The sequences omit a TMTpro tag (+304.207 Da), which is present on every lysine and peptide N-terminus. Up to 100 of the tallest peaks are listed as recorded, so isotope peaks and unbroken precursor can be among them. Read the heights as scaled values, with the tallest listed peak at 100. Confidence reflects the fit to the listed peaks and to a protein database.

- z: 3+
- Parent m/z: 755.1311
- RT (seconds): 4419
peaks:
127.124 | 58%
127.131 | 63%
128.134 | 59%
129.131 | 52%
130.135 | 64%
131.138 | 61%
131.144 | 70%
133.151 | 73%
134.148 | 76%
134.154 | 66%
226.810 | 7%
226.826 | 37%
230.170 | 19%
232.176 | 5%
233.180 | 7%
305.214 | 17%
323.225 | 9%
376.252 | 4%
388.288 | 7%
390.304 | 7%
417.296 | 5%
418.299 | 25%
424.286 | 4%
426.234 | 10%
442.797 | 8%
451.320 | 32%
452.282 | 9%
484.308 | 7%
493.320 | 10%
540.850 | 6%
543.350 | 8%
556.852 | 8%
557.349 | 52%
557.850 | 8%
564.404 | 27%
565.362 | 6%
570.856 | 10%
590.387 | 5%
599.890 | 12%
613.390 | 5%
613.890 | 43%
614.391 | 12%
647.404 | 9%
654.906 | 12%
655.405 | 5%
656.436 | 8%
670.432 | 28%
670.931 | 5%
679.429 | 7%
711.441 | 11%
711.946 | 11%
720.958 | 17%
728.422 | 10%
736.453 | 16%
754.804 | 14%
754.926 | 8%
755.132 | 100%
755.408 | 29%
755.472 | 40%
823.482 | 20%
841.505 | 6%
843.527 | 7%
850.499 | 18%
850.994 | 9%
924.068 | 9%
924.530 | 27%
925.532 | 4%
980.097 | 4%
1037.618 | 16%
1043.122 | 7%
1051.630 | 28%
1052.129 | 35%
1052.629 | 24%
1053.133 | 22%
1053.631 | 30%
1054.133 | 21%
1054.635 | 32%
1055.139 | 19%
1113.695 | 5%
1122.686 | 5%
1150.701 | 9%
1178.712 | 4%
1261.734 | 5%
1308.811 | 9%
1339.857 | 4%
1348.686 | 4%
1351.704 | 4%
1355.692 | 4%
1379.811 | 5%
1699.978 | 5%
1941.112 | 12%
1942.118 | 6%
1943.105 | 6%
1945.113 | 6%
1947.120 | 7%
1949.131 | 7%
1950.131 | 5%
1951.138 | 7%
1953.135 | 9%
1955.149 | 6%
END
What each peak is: 127.124 [tag reporter]; 127.131 [tag reporter]; 128.134 [tag reporter]; 129.131 [tag reporter]; 130.135 [tag reporter]; 131.138 [tag reporter]; 131.144 [tag reporter]; 133.151 [tag reporter]; 134.148 [tag reporter]; 134.154 [tag reporter]; 305.214 [cleaved tag]; 424.286 [a1+]; 442.797 [b2++]; 451.320 [y1+]; 452.282 [b1+]; 484.308 [b3-H2O++]; 493.320 [b3++]; 557.349 [b4++]; 557.850 [b4++ M+1]; 564.404 [y2+]; 613.890 [b5++]; 614.391 [b5++ M+1]; 670.432 [b6++]; 670.931 [b6++ M+1]; 679.429 [y3+]; 720.958 [b7++]; 736.453 [y4+]; 755.132 [precursor+++]; 755.472 [precursor+++ M+1]; 823.482 [y5+]; 850.499 [b10++]; 850.994 [b10++ M+1]; 924.530 [y6+]; 925.532 [y6+ M+1]; 1037.618 [y7+]; 1113.695 [b4+]; 1150.701 [y8+]; 1261.734 [y9-NH3+]; 1339.857 [b6+]; 1379.811 [y10+]; 1699.978 [b10+]
Proposed peptide: FKTQLLTSGDLK
ID confidence: near certain
Calculated monoisotopic mass: 2262.3769 Da | Cleavages seen: 11 of 11 | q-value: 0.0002 | Protein match: D-Ala-D-Ala carboxypeptidase 3 (S13) family (dacB, Q6MIC0) | Observed mass: 2262.371 Da | Residues the ladder does not order: none
Likely interfering peptide: AANKFPAIIYGGK (3+), giving 565.362 [y3+]; 728.422 [y4+]; 841.505 [y5+]; 1122.686 [y8+]

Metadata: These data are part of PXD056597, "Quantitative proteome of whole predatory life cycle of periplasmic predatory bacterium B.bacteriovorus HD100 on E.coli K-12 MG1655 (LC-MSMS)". The analysed material came from Bdellovibrio bacteriovorus HD100. Recorded for this sample: strain: HD100 and K-12 MG1655; material: cell pellet; genotype: wild type; medium: Ca/HEPES buffer. Enzyme used for proteolysis: trypsin. The mass spectrometer used for acquisition was Orbitrap Fusion Lumos.